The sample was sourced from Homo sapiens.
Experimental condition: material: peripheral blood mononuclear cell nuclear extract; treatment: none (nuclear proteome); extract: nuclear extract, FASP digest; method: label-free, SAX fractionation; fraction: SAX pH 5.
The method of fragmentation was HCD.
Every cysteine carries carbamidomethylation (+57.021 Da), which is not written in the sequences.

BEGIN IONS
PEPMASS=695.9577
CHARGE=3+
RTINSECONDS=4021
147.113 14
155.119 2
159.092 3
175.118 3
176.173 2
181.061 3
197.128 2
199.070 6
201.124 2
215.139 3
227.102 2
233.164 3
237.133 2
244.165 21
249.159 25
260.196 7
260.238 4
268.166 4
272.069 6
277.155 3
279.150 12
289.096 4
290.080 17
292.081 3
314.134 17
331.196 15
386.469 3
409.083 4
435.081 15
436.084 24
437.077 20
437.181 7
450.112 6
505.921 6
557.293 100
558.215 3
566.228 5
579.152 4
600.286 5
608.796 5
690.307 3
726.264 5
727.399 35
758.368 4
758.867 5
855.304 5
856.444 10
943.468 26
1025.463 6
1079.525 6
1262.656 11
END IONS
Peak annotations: 147.113 = y1+ +K | 244.165 = y2+ +P | 331.196 = y3+ +S | 557.293 = y5+ +PE | 279.150 = y5++ | 727.399 = y7+ +GI | 856.444 = y8+ +E | 943.468 = y9+ +S | 277.155 = b2+ +YI | 437.181 = b3+ +C | 566.228 = b4+ +E | 726.264 = b5+ +C | 855.304 = b6+ +E | 249.159 = a2+ | 227.102 = int. PE | 268.166 = int. GIP | 272.069 = int. CE-H2O | 289.096 = int. CQ | 290.080 = int. CE | 314.134 = int. PES | 450.112 = int. CEC | 579.152 = int. CECE
Interpretation: YICECECQSEGIPESPK
Confidence: confident
Modified residues: only the fixed ones | Theoretical neutral mass: 2084.8489 Da | Bond coverage: 12 of 16 | From protein: Integrin beta-1 (ITGB1, P05556) | Order not fixed by the main ion series: Y1-I2, C7-Q8, G11-I12, P13-E14